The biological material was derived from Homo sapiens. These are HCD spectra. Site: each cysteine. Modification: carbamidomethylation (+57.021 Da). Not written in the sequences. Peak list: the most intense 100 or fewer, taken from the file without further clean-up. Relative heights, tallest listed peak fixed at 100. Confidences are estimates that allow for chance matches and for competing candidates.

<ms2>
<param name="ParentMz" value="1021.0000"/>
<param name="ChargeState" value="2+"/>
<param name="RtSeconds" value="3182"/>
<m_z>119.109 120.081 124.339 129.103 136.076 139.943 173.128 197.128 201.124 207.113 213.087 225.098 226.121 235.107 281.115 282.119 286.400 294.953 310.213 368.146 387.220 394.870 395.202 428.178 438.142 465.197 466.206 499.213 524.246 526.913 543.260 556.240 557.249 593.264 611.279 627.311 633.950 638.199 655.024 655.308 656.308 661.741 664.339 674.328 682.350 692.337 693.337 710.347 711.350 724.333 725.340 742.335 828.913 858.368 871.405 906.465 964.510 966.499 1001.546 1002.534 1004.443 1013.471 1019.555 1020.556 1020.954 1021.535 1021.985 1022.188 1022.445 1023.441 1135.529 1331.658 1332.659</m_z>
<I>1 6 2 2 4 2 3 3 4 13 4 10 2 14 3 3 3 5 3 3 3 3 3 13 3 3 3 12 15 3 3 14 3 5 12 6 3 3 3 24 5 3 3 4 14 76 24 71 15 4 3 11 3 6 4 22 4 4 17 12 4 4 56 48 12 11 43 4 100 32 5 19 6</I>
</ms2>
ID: SHGLESVPVLPGSGEAGVSFD
Confidence: 0.90
Next best: nothing close
Monoisotopic mass: 2039.9800 Da
Precursor error: +2.7 ppm
Intensity explained: 44%
Ions assigned:
ion	m/z
imm(F)	120.081
int. VP	197.128
int. SF-CO	207.113
b(2)	225.098
int. SF	235.107
y(2)	281.115
int. PVL	310.213
y(3)	368.146
b(4)	395.202
int. PGSGE	428.178
int. PGSGEA	499.213
b(5)	524.246
b(6)-H2O	593.264
b(6)	611.279
a(7)	682.350
b(7)-H2O	692.337
b(7)-H2O iso1	693.337
b(7)	710.347
b(7) iso1	711.350
b(9)	906.465
b(10)-H2O	1001.546
y(12)	1135.529
y(14)	1331.658
y(14) iso1	1332.659